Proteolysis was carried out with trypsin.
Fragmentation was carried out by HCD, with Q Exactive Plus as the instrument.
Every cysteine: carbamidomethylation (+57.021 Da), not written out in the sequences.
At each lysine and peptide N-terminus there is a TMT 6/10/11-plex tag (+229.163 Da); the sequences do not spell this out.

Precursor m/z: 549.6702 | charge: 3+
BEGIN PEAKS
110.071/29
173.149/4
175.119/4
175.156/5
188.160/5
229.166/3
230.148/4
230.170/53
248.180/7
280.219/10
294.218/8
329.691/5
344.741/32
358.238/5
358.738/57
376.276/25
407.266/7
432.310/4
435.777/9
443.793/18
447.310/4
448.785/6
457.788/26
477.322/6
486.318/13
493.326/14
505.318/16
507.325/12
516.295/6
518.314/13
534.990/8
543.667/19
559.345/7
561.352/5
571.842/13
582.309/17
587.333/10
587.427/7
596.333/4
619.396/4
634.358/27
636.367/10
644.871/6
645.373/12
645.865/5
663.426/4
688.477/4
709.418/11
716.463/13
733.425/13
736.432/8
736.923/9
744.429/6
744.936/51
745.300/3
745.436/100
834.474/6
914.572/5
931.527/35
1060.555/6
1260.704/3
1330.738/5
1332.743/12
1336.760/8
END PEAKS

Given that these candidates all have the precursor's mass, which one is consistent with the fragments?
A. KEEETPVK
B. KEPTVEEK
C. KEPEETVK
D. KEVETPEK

Chosen: B (KEPTVEEK). The matched b and y ions number 8 for A, 17 for B, 10 for C and 10 for D.

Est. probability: 0.99
Annotation: 376.276 y1+ | 505.318 y2+ | 634.358 y3+ | 733.425 y4+ | 834.474 y5+ | 931.527 y6+ | 1060.555 y7+ | 587.427 b1+ | 294.218 b1++ | 716.463 b2+ | 358.738 b2++ | 407.266 b3++ | 914.572 b4+ | 457.788 b4++ | 507.325 b5++ | 571.842 b6++ | 636.367 b7++ | 448.785 b4-H2O++ | 688.477 a2+ | 543.667 parent-H2O+++ | 230.170 cleaved tag